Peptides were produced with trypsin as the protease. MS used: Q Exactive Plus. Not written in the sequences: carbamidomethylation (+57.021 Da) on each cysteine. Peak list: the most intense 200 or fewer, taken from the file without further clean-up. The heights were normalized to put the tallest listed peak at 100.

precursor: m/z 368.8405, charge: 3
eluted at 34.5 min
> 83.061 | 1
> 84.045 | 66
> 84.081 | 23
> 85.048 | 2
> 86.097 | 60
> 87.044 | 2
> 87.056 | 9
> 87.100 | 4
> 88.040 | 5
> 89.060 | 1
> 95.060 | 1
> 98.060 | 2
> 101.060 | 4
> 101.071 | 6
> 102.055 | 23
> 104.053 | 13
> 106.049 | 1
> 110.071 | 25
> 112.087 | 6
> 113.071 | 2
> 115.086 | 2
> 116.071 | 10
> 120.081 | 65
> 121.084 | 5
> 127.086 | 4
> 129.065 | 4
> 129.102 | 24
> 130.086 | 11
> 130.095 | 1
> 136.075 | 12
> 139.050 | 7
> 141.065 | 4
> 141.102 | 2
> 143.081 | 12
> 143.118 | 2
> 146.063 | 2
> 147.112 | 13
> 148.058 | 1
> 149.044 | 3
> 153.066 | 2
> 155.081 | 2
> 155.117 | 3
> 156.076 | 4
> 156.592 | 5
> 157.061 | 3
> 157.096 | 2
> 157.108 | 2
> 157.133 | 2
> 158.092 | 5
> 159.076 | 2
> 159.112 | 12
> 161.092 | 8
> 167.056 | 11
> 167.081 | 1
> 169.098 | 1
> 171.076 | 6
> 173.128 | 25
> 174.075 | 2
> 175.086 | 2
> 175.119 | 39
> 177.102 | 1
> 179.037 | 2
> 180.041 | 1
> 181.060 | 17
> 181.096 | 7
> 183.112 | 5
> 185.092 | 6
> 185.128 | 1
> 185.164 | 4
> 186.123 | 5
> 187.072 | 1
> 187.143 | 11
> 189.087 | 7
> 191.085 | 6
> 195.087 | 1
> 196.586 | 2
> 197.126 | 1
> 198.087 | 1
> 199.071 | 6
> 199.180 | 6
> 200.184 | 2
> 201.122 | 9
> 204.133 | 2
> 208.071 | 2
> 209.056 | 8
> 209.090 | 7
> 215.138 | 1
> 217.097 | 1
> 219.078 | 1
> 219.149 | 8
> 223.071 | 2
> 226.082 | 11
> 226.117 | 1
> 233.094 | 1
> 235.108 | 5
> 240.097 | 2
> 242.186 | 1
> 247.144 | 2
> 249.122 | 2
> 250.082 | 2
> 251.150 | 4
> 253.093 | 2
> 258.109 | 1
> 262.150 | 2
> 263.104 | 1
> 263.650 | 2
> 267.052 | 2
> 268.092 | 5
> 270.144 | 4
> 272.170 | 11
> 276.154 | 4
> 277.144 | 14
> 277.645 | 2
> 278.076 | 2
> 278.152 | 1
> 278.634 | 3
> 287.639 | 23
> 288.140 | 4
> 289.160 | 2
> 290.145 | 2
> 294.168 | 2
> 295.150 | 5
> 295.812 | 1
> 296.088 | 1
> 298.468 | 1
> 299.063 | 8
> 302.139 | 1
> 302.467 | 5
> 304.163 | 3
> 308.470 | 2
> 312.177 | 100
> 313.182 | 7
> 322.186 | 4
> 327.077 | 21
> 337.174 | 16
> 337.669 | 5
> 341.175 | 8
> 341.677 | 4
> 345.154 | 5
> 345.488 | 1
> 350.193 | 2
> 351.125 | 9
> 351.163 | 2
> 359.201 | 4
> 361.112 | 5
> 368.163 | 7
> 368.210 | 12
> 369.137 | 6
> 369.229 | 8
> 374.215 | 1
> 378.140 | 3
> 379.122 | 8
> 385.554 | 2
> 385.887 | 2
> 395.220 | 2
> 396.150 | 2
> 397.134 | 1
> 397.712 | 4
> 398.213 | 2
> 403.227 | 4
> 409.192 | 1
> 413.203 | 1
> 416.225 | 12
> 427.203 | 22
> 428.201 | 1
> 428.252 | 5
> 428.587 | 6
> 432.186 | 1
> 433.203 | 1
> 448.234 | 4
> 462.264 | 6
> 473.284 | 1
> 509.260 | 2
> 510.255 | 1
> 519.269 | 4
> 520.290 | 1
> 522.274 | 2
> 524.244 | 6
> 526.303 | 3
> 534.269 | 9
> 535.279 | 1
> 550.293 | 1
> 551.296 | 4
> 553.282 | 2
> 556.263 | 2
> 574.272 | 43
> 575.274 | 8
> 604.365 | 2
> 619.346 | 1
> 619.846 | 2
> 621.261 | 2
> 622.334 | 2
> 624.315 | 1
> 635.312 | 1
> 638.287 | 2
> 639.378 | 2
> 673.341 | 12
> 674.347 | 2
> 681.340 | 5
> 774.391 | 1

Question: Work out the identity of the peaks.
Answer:
* 84.05 = imm E-H2O
* 85.05 = imm E-H2O iso1
* 87.06 = imm N
* 88.04 = imm D
* 102.06 = a1
* 110.07 = imm H
* 112.09 = imm R-NH3
* 120.08 = imm F
* 121.08 = imm F iso1
* 156.59 = y2++
* 157.11 = y1-H2O
* 158.09 = y1-NH3
* 175.12 = y1
* 226.08 = b2-H2O
* 278.63 = y4-H2O++
* 287.64 = y4++
* 288.14 = y4++ iso1
* 294.17 = y2-H2O
* 295.15 = y2-NH3
* 312.18 = y2
* 313.18 = y2 iso1
* 337.17 = y5++
* 409.19 = y3-H2O
* 427.20 = y3
* 556.26 = y4-H2O
* 574.27 = y4
* 575.27 = y4 iso1
* 673.34 = y5
* 674.35 = y5 iso1
* 774.39 = y6

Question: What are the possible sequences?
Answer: ENSTVFDHR
Estimated probability: 99%
Other possibilities: none found

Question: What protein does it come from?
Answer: Box C/D snoRNA protein 1 (Znhit6, Q3UFB2), residues 323 to 331.